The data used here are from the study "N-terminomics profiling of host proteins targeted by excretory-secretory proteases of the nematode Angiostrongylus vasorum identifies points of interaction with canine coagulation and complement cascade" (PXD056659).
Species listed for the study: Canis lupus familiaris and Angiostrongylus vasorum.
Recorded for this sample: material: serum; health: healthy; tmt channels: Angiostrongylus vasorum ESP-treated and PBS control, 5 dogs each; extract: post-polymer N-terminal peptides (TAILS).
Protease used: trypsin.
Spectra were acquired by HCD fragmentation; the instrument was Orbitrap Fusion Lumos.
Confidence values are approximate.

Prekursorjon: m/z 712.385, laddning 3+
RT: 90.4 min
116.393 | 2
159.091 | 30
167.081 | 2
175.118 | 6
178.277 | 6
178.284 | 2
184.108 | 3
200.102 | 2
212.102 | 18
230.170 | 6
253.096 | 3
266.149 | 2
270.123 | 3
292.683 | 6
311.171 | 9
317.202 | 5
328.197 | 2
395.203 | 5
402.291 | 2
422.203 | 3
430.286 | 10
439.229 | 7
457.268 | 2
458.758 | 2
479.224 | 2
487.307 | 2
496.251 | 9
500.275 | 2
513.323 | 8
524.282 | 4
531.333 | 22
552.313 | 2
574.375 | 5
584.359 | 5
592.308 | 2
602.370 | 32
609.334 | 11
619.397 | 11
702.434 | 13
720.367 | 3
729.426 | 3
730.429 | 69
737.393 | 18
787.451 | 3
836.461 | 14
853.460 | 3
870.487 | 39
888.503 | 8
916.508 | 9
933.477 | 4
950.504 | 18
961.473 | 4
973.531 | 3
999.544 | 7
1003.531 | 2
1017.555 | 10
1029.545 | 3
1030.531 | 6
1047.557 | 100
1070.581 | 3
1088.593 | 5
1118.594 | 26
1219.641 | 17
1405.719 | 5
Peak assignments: [(159.091, "imm W"), (175.118, "y1"), (184.108, "int. PN-CO"), (200.102, "int. AQ"), (212.102, "int. PN"), (230.170, "intact tag"), (311.171, "int. PNV"), (317.202, "b1"), (395.203, "y3"), (402.291, "a2"), (430.286, "b2"), (439.229, "int. PNVQ"), (479.224, "y4-NH3"), (496.251, "y4"), (513.323, "b3-H2O"), (524.282, "y9²⁺"), (531.333, "b3"), (552.313, "int. PNVQL"), (574.375, "a4"), (584.359, "b4-H2O"), (592.308, "y5-NH3"), (602.370, "b4"), (609.334, "y5"), (702.434, "a5"), (720.367, "y6-NH3"), (730.429, "b5"), (737.393, "y6"), (836.461, "y7"), (916.508, "b6"), (933.477, "y8-NH3"), (950.504, "y8"), (999.544, "b7-H2O"), (1017.555, "b7"), (1029.545, "y9-H2O"), (1030.531, "y9-NH3"), (1047.557, "y9"), (1070.581, "b8-H2O"), (1088.593, "b8"), (1118.594, "y10"), (1219.641, "y11"), (1405.719, "y12")]
Candidate: [TMT6plex]-SLTAQWTAPNVQLTGYR
How sure: secure
Modified residues: a TMT 6/10/11-plex tag on the N-terminus
Formula: C93[13C]4H152N25[15N]O28
Calculated mass: 2134.1374 Da
Explained intensity: 82%
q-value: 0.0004
Precursor neutral mass: 2134.133 Da
Cleavage: one end was not made by the enzyme
Residues the ladder does not order: G15-Y16